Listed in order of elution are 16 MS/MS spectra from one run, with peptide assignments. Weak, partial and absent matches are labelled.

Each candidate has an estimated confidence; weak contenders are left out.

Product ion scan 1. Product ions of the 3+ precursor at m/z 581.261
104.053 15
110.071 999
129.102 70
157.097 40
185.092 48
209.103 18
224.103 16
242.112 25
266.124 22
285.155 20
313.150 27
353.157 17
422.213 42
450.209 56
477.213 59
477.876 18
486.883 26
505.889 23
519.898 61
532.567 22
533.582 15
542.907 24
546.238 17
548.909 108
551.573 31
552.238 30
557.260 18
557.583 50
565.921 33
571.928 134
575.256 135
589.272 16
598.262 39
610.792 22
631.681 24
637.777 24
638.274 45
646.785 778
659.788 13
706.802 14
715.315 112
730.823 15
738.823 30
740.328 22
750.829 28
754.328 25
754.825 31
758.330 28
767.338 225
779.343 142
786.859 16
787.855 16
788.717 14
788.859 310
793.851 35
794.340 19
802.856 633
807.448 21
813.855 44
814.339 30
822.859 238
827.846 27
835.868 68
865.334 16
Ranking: no confident match
Precursor neutral mass: 1740.761 Da

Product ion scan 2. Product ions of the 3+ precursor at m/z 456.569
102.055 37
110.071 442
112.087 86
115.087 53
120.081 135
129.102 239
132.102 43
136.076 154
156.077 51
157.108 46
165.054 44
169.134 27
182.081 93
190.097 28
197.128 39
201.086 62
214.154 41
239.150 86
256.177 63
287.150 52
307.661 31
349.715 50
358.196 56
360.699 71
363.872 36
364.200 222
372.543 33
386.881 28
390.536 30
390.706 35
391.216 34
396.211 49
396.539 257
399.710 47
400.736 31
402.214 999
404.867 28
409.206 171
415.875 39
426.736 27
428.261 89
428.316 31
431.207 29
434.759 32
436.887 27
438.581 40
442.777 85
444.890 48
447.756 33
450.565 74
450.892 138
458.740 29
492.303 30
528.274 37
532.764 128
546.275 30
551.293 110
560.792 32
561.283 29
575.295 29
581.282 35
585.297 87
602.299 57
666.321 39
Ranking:
* FRGANRDVRNY (98%)
Precursor neutral mass: 1366.685 Da
Order not shown by the fragments: F1-R2, G3-N5, R9-N10
Identified fragments: 112.087 immonium R-NH3 | 120.081 immonium F | 136.076 immonium Y | 182.081 y1 | 287.150 b2-NH3 | 409.206 b7^2 | 450.565 precursor-H2O^3 | 450.892 precursor-NH3^3 | 458.740 b8^2 | 532.764 y9^2 | 546.275 b5 | 551.293 y4 | 585.297 b10-NH3^2 | 602.299 y10-NH3^2 | 666.321 y5

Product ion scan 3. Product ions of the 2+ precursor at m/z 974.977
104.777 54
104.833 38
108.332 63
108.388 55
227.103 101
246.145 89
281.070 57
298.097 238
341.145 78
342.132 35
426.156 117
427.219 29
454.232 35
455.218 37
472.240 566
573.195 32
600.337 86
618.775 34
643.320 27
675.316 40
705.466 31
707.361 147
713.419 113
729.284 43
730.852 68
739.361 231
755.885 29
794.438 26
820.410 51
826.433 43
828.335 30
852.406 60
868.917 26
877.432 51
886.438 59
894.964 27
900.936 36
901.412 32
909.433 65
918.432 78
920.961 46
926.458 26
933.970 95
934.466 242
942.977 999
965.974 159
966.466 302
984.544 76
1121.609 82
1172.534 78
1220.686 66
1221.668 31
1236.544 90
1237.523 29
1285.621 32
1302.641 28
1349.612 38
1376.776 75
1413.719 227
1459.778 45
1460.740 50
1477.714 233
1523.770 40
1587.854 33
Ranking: unknown
Precursor neutral mass: 1947.939 Da

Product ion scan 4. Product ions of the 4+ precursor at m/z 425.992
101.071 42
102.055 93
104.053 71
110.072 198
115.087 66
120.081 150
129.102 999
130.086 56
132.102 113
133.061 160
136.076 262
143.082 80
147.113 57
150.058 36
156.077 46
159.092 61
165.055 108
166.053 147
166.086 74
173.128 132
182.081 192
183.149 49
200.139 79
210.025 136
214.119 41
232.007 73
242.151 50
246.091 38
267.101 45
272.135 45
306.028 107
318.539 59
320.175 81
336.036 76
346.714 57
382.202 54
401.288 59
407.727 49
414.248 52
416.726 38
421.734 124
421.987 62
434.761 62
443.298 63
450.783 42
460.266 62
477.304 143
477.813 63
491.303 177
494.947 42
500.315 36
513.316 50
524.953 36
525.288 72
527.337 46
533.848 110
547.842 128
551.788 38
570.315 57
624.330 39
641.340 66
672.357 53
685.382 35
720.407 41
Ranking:
* KTKLQAAENEKVRW (55%)
Precursor neutral mass: 1699.939 Da
Identified fragments: 101.071 immonium Q | 102.055 immonium E | 159.092 immonium W | 421.734 precursor-NH3^4 | 421.987 precursor-NH3^4 13C | 460.266 y3 | 524.953 y13^3 | 551.788 y9^2 | 672.357 y11^2

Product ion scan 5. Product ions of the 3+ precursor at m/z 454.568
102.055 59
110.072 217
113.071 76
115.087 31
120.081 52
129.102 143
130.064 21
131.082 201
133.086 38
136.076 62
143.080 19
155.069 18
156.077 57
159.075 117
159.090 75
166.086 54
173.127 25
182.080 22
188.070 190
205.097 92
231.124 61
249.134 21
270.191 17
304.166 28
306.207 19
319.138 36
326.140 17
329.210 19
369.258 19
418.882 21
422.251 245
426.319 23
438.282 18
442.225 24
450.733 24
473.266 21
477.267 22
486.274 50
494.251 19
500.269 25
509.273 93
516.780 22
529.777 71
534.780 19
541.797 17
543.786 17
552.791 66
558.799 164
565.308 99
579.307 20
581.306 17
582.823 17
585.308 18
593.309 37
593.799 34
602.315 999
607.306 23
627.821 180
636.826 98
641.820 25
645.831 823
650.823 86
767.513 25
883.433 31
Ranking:
* ASSGTDRRLNVW (95%)
Precursor neutral mass: 1360.682 Da
Order not shown by the fragments: G4-D6, R7-N10
Identified fragments: 131.082 a2 | 159.075 b2 | 159.090 immonium W | 205.097 y1 | 270.191 internal RL | 304.166 y2 | 422.251 y6^2 | 558.799 y9^2 | 579.307 b11^2 | 593.309 y10-H2O^2 | 593.799 y10-NH3^2 | 602.315 y10^2 | 636.826 y11-H2O^2 | 645.831 y11^2

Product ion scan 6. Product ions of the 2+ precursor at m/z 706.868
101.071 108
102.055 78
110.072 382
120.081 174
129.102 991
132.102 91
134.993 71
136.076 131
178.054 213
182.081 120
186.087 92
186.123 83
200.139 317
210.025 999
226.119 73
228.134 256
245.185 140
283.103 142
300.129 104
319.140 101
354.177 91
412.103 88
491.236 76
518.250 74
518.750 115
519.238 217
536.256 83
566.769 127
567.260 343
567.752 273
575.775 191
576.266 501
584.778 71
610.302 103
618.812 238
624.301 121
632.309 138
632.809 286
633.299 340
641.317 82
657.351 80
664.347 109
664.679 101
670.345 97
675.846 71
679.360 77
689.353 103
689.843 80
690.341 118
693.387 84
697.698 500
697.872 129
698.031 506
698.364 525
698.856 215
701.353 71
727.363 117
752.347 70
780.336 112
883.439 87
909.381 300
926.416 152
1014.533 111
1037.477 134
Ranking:
* QGNVHNFEKNLL (98%)
Precursor neutral mass: 1411.721 Da
Order not shown by the fragments: Q1-G2, N6-E8, K9-N10
Identified fragments: 101.071 a1 | 102.055 immonium E | 110.072 immonium H | 120.081 immonium F | 132.102 y1 | 186.087 b2 | 245.185 y2 | 283.103 b3-NH3 | 300.129 b3 | 518.250 b5-H2O | 518.750 b9-H2O^2 | 536.256 b5 | 575.775 b10-H2O^2 | 576.266 b10-NH3^2 | 584.778 b10^2 | 632.309 b11-H2O^2 | 632.809 b11-NH3^2 | 641.317 b11^2 | 780.336 b7-NH3 | 909.381 b8-NH3 | 926.416 b8 | 1014.533 y8 | 1037.477 b9-NH3

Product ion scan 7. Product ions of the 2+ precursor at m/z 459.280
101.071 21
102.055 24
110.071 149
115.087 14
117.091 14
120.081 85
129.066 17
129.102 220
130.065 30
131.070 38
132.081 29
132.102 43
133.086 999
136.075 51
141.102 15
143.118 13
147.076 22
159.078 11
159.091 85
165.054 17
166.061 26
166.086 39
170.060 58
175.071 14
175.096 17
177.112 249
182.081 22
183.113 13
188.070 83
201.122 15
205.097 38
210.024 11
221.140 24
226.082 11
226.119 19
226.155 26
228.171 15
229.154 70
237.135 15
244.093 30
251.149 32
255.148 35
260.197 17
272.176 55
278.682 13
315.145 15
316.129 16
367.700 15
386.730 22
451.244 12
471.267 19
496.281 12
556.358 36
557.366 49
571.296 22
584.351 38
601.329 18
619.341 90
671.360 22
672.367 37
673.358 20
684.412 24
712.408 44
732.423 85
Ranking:
* KGMDKILL (35%)
Precursor neutral mass: 916.545 Da
Identified fragments: 132.102 y1 | 673.358 b6 | 732.423 y6

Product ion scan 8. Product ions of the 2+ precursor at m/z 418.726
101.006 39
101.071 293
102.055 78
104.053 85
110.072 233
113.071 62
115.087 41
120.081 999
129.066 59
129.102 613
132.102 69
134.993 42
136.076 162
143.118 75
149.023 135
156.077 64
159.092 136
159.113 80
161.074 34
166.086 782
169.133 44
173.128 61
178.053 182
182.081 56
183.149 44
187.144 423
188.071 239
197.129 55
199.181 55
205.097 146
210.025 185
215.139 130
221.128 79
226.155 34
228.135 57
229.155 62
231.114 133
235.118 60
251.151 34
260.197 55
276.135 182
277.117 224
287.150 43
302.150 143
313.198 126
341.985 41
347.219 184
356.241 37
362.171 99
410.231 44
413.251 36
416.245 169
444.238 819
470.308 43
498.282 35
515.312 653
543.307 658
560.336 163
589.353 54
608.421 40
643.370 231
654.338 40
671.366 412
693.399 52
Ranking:
* RVGMVQF (80%)
Precursor neutral mass: 835.437 Da
Identified fragments: 101.071 immonium Q | 104.053 immonium M | 120.081 immonium F | 166.086 y1 | 276.135 y2-H2O | 277.117 y2-NH3 | 313.198 b3 | 416.245 a4 | 444.238 b4 | 515.312 a5 | 543.307 b5 | 643.370 a6 | 654.338 b6-NH3 | 671.366 b6

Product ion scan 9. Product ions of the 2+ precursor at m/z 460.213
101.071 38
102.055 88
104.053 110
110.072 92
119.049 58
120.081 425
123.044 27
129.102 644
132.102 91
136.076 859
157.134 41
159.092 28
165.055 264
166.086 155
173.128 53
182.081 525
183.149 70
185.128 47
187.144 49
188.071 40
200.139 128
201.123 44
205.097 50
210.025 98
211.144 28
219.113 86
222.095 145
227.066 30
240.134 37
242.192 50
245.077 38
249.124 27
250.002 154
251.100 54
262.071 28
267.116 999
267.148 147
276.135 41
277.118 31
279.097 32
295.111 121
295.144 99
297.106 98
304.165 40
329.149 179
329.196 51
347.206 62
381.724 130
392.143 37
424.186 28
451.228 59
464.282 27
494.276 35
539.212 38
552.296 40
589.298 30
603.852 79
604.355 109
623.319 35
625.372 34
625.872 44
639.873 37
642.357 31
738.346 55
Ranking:
* AKFFEDY (85%)
Precursor neutral mass: 918.411 Da
Order not shown by the fragments: A1-K2
Identified fragments: 102.055 immonium E | 120.081 immonium F | 136.076 immonium Y | 182.081 y1 | 200.139 b2 | 279.097 y2-H2O | 297.106 y2 | 329.196 b3-H2O | 347.206 b3 | 392.143 internal FED | 424.186 internal FFE | 494.276 b4 | 539.212 internal FFED | 623.319 b5 | 738.346 b6

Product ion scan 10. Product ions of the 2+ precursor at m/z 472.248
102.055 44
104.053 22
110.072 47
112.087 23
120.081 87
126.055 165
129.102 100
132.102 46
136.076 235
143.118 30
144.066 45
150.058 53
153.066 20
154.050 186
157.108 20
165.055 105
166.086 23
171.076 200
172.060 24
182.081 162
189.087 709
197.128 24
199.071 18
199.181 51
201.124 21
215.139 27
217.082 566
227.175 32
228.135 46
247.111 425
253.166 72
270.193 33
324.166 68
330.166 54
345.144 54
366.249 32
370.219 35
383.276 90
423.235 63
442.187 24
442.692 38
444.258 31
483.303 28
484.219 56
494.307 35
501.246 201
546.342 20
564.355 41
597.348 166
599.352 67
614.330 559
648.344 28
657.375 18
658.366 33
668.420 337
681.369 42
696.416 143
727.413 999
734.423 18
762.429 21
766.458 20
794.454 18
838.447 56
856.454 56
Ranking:
* SELLRYY (95%)
Precursor neutral mass: 942.481 Da
Order not shown by the fragments: none
Identified fragments: 102.055 immonium E | 112.087 immonium R-NH3 | 136.076 immonium Y | 182.081 y1 | 189.087 a2 | 199.071 b2-H2O | 199.181 internal LL-CO | 217.082 b2 | 227.175 internal LL | 270.193 internal LR | 330.166 b3 | 345.144 y2 | 383.276 internal LLR | 484.219 y3-NH3 | 501.246 y3 | 546.342 internal LLRY | 599.352 b5 | 614.330 y4 | 727.413 y5 | 838.447 y6-H2O | 856.454 y6

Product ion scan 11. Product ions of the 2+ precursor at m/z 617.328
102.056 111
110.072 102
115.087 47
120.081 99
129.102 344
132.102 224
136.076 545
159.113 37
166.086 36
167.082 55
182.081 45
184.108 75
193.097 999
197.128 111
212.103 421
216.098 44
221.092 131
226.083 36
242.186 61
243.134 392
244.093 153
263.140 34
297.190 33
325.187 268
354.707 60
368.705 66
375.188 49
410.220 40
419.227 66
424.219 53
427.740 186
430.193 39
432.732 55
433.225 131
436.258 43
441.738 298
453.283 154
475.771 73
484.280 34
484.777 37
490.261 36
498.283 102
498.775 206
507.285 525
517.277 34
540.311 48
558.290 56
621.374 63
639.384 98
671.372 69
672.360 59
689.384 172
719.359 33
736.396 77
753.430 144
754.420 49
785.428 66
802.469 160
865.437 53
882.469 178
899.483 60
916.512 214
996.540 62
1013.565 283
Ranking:
* GYPNLKSVNEL (98%)
Precursor neutral mass: 1232.641 Da
Order not shown by the fragments: G1-Y2, K6-V8, N9-E10
Identified fragments: 102.056 immonium E | 132.102 y1 | 136.076 immonium Y | 184.108 internal PN-CO | 193.097 a2 | 212.103 internal PN | 216.098 internal NE-CO | 221.092 b2 | 226.083 internal NE-H2O | 242.186 internal LK | 243.134 y2-H2O | 244.093 internal NE | 325.187 internal PNL | 375.188 y3 | 430.193 internal SVNE | 453.283 internal PNLK | 498.283 y9-H2O^2 | 498.775 y9-NH3^2 | 507.285 y9^2 | 540.311 internal PNLKS | 639.384 internal PNLKSV | 671.372 y6-H2O | 672.360 y6-NH3 | 689.384 y6 | 802.469 y7 | 899.483 y8-NH3 | 916.512 y8 | 996.540 y9-NH3 | 1013.565 y9

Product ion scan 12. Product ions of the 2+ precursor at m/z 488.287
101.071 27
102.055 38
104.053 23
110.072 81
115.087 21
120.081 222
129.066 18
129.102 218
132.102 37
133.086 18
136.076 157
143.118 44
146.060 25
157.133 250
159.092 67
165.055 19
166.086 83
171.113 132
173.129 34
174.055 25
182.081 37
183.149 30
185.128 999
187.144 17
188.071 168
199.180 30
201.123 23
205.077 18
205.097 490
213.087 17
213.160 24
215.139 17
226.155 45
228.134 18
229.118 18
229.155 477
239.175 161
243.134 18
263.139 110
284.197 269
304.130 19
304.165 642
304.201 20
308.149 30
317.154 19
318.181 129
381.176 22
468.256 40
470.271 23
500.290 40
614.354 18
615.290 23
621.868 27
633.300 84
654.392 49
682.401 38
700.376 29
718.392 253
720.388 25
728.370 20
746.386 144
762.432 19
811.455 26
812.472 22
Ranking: no confident match
Precursor neutral mass: 974.559 Da

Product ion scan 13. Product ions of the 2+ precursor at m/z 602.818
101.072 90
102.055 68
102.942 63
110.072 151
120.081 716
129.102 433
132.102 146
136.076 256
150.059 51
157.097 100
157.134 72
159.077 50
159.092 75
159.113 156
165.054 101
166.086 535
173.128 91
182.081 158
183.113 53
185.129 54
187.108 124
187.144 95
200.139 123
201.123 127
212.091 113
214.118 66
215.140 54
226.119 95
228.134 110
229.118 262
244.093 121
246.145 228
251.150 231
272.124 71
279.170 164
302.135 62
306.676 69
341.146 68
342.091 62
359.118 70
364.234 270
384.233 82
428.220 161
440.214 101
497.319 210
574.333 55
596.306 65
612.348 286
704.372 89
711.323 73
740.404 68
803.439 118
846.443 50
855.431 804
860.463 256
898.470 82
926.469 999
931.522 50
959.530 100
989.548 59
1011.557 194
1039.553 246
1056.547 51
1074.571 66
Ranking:
* RLNIDQDALF (95%)
Precursor neutral mass: 1203.621 Da
Order not shown by the fragments: R1-N3
Identified fragments: 101.072 immonium Q | 120.081 immonium F | 157.134 internal AL-CO | 166.086 y1 | 185.129 internal AL | 200.139 internal LN-CO | 201.123 internal ID-CO | 228.134 internal LN | 229.118 internal ID | 244.093 internal DQ | 279.170 y2 | 306.676 b5^2 | 359.118 internal DQD | 384.233 b3 | 428.220 b7^2 | 497.319 b4 | 612.348 b5 | 740.404 b6 | 855.431 b7 | 898.470 a8 | 926.469 b8 | 1011.557 a9 | 1039.553 b9

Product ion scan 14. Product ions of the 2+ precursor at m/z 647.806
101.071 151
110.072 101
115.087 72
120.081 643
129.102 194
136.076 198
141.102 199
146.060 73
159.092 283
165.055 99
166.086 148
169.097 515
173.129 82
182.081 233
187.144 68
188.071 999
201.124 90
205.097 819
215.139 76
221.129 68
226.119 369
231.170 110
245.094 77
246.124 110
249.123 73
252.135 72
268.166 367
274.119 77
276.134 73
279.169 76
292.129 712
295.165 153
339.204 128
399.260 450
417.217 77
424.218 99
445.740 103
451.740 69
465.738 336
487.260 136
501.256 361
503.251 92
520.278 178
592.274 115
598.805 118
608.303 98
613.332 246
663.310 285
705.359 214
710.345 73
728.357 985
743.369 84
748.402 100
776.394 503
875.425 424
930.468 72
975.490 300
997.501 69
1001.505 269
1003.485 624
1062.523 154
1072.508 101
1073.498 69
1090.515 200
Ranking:
* LRDLDDFQSW (98%)
Precursor neutral mass: 1293.597 Da
Order not shown by the fragments: L1-D5
Identified fragments: 101.071 immonium Q | 120.081 immonium F | 159.092 immonium W | 205.097 y1 | 274.119 y2-H2O | 292.129 y2 | 613.332 b5 | 710.345 b6-H2O | 728.357 b6 | 875.425 b7 | 975.490 a8 | 1003.485 b8 | 1062.523 a9 | 1072.508 b9-H2O | 1073.498 b9-NH3 | 1090.515 b9
Likely also present: APEDIHIPQIY, 2+, precursor 648.34. Ions: 169.097 b2 | 182.081 y1 | 295.165 y2 | 520.278 y4 | 663.310 b6 | 776.394 b7 | 1001.505 b9

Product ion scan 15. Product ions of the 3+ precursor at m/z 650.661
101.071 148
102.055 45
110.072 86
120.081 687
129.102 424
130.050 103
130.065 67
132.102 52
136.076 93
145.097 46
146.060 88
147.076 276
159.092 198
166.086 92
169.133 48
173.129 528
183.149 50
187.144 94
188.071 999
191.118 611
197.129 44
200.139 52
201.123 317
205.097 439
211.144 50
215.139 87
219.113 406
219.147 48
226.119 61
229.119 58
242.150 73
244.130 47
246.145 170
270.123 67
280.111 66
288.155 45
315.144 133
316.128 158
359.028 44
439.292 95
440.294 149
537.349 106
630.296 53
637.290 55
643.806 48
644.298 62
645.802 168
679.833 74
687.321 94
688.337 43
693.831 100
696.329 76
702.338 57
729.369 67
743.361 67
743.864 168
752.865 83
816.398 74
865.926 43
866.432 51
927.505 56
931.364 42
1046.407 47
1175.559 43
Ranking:
* SISC(cam)KEKDNIDITLQW (90%)
Precursor neutral mass: 1948.961 Da
Order not shown by the fragments: S1-I2, C4-I10, L14-Q15
Identified fragments: 101.071 immonium Q | 102.055 immonium E | 159.092 immonium W | 173.129 a2 | 201.123 b2 | 205.097 y1 | 288.155 b3 | 315.144 y2-H2O | 316.128 y2-NH3 | 637.290 b11-NH3^2 | 645.802 b11^2 | 687.321 b6-H2O | 693.831 b12-NH3^2 | 702.338 b12^2 | 743.864 b13-H2O^2 | 752.865 b13^2 | 816.398 b7-NH3 | 866.432 y14-H2O^2 | 1175.559 b10

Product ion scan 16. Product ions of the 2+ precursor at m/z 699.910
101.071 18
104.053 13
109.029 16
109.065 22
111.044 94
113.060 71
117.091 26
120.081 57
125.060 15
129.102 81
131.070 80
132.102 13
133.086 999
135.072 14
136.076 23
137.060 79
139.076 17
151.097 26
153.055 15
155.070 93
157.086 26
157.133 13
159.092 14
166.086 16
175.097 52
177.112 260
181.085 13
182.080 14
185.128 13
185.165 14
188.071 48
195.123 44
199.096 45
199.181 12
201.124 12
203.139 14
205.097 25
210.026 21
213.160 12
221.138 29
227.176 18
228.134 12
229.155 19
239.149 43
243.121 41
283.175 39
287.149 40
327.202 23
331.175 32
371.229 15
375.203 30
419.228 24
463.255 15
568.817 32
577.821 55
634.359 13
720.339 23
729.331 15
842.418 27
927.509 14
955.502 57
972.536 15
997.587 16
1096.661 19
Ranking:
* (ac)-MDGRVQLIKALL (65%)
Precursor neutral mass: 1397.805 Da
Identified fragments: 101.071 immonium Q | 104.053 immonium M | 132.102 y1 | 227.176 y2-H2O | 568.817 b10-H2O^2 | 577.821 b10^2 | 634.359 b11^2 | 729.331 b6 | 842.418 b7 | 927.509 a8 | 955.502 b8

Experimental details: Sample: Homo sapiens. Conditions of this sample: material: prefrontal cortex, sarkosyl-insoluble filament extract; clinical group: FTLD-TDP type C; extract: sarkosyl-insoluble, chymotrypsin digest; fraction: 3. Enzyme: chymotrypsin. The mass spectrometer used was Q Exactive Plus, with HCD as the fragmentation method.